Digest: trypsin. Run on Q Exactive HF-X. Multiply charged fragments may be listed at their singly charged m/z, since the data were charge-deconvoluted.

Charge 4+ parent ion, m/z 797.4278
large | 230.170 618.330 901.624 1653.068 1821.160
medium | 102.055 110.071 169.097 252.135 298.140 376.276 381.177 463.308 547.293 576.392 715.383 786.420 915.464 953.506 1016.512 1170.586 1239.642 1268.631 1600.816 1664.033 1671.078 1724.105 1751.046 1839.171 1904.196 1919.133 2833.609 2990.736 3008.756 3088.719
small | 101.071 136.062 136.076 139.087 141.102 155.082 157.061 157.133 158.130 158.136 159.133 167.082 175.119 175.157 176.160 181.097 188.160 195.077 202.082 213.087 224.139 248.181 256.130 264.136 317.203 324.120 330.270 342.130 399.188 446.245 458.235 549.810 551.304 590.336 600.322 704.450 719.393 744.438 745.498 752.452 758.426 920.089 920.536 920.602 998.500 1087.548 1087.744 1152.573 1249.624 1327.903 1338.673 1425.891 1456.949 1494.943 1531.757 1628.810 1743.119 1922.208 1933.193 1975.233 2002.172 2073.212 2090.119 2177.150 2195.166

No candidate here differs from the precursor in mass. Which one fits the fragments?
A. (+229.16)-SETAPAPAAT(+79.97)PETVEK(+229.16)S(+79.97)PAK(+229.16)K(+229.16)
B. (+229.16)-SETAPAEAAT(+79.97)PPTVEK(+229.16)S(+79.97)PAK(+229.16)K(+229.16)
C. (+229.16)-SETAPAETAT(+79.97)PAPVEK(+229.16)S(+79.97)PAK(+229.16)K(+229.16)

(+229.16)-SETAPAETAT(+79.97)PAPVEK(+229.16)S(+79.97)PAK(+229.16)K(+229.16), choice C.

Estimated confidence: 0.99
Peak identities:
mz,ion
376.276,y1
901.624,y4
1425.891,y6
1751.046,y9
1919.133,y11
317.203,b1
446.245,b2
547.293,b3
618.330,b4
715.383,b5
786.420,b6
915.464,b7
1016.512,b8
1087.548,b9
1327.903,y6-H3PO4
1456.949,y7-H3PO4
1653.068,y9-H3PO4
1724.105,y10-H3PO4
1821.160,y11-H3PO4
2002.172,y12-H3PO4
2073.212,y13-H3PO4
600.322,b4-H2O
998.500,b8-H2O
1170.586,b10-H3PO4
1338.673,b12-H3PO4
590.336,a4
758.426,a6
141.102,internal-AP-CO
169.097,internal-AP
298.140,internal-PAE
399.188,internal-ETAP
102.055,immonium E
230.170,whole tag